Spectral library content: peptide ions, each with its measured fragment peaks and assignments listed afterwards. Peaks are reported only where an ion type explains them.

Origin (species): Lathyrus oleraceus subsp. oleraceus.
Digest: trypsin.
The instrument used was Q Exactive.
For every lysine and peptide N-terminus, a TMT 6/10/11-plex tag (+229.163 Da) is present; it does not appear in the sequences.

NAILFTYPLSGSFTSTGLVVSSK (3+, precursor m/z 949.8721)
120.08 / 66 <F immonium>
136.08 / 53 <Y immonium>
183.15 / 30 <PL-CO internal>
211.14 / 15 <PL internal>
230.17 / 97 <intact tag>
298.18 / 14 <PLS internal>
344.21 / 15 <b1>
376.28 / 58 <y1>
387.26 / 13 <a2>
415.25 / 49 <b2>
463.31 / 58 <y2>
500.34 / 11 <a3>
528.33 / 100 <b3>
550.34 / 79 <y3>
641.42 / 91 <b4>
649.41 / 83 <y4>
748.48 / 52 <y5>
788.49 / 68 <b5>
871.52 / 76 <b6-H2O>
889.54 / 77 <b6>
918.58 / 21 <y7>
1024.60 / 12 <a7>
1034.59 / 63 <b7-H2O>
1052.60 / 44 <b7>
Confidence: 99%

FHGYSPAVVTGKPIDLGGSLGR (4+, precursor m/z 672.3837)
110.07 / 11 <H immonium>
136.08 / 22 <Y immonium>
141.10 / 10 <PA-CO internal>
169.10 / 24 <PA internal>
175.12 / 8 <y1>
230.17 / 58 <intact tag>
256.13 / 9 <SPA internal>
268.17 / 12 <PAV internal>
326.17 / 7 <PID internal>
349.24 / 8 <a1>
377.24 / 22 <b1>
415.29 / 10 <GK internal>
486.30 / 31 <a2>
514.30 / 50 <b2>
516.33 / 13 <TGK internal>
543.32 / 9 <a3>
546.30 / 11 <y6>
571.32 / 61 <b3>
615.40 / 11 <VTGK internal>
659.38 / 46 <y7>
706.39 / 42 <a4>
734.38 / 33 <b4>
774.41 / 11 <y8>
793.42 / 15 <a5>
803.40 / 100 <b5-H2O>
821.41 / 59 <b5>
900.46 / 9 <b6-H2O>
918.47 / 16 <b6>
984.55 / 30 <y10>
989.50 / 33 <b7>
1398.82 / 17 <y12>
1499.87 / 41 <y13>
1598.94 / 33 <y14>
1698.01 / 13 <y15>
Confidence: 99%

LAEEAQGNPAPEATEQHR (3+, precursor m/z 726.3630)
110.07 / 14 <H immonium>
141.10 / 7 <PA-CO internal>
169.10 / 5 <PA internal>
175.12 / 29 <y1>
199.11 / 11 <PE-CO internal>
227.10 / 13 <PE internal>
230.17 / 51 <intact tag>
298.14 / 8 <APE internal>
315.26 / 5 <a1>
343.25 / 14 <b1>
414.29 / 19 <b2>
440.24 / 14 <y3>
515.34 / 5 <a3>
543.33 / 41 <b3>
644.38 / 13 <a4>
670.32 / 5 <y5>
672.38 / 92 <b4>
715.42 / 5 <a5>
741.36 / 25 <y6>
743.42 / 45 <b5>
870.41 / 11 <y7>
871.48 / 18 <b6>
928.49 / 20 <b7>
950.44 / 11 <y8-NH3>
967.46 / 100 <y8>
1014.54 / 8 <a8>
1042.53 / 29 <b8>
1135.55 / 19 <y10>
Confidence: 99%

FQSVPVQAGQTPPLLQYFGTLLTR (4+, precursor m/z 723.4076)
120.08 / 26 <F immonium>
136.08 / 30 <Y immonium>
169.13 / 21 <VP-CO internal>
175.12 / 15 <y1>
183.15 / 12 <PL-CO internal>
197.13 / 14 <VP internal>
211.14 / 14 <PL internal>
230.17 / 33 <intact tag>
308.20 / 21 <PPL internal>
325.19 / 21 <PVQ internal>
377.24 / 19 <b1>
421.28 / 13 <PPLL internal>
505.29 / 33 <b2>
564.33 / 17 <a3>
574.32 / 30 <b3-H2O>
592.33 / 73 <b3>
660.40 / 38 <y6>
663.40 / 26 <a4>
673.39 / 20 <b4-H2O>
691.40 / 100 <b4>
807.47 / 40 <y7>
887.52 / 25 <b6>
970.54 / 30 <y8>
1015.58 / 12 <b7>
1098.59 / 20 <y9>
1211.68 / 10 <y10>
1518.87 / 18 <y13>
Confidence: 99%

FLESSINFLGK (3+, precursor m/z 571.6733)
120.08 / 38 <F immonium>
228.13 / 3 <IN internal>
230.17 / 30 <intact tag>
234.12 / 8 <NF-CO internal>
262.12 / 3 <NF internal>
349.24 / 7 <a1>
376.28 / 13 <y1>
377.24 / 25 <b1>
433.30 / 100 <y2>
462.33 / 4 <a2>
490.32 / 27 <b2>
546.38 / 37 <y3>
591.37 / 6 <a3>
619.36 / 34 <b3>
678.40 / 5 <a4>
688.39 / 21 <b4-H2O>
693.45 / 10 <y4>
706.40 / 29 <b4>
765.43 / 21 <a5>
775.42 / 47 <b5-H2O>
793.43 / 49 <b5>
807.49 / 7 <y5>
878.52 / 5 <a6>
888.50 / 8 <b6-H2O>
906.51 / 11 <b6>
992.56 / 2 <a7>
1020.56 / 20 <b7>
Confidence: 99%

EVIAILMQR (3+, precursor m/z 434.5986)
157.13 / 6 <IA-CO internal>
158.09 / 5 <y1-NH3>
175.12 / 32 <y1>
185.13 / 3 <IA internal>
199.18 / 4 <IL-CO internal>
227.17 / 3 <IL internal>
230.17 / 13 <intact tag>
260.11 / 8 <MQ internal>
286.15 / 16 <y2-NH3>
303.18 / 13 <y2>
331.22 / 15 <a1>
359.21 / 75 <b1>
417.19 / 7 <y3-NH3>
430.29 / 28 <a2>
458.28 / 100 <b2>
543.37 / 11 <a3>
547.30 / 46 <y4>
571.37 / 79 <b3>
614.41 / 5 <a4>
642.40 / 62 <b4>
660.39 / 11 <y5>
731.42 / 8 <y6>
755.49 / 5 <b5>
Confidence: 99%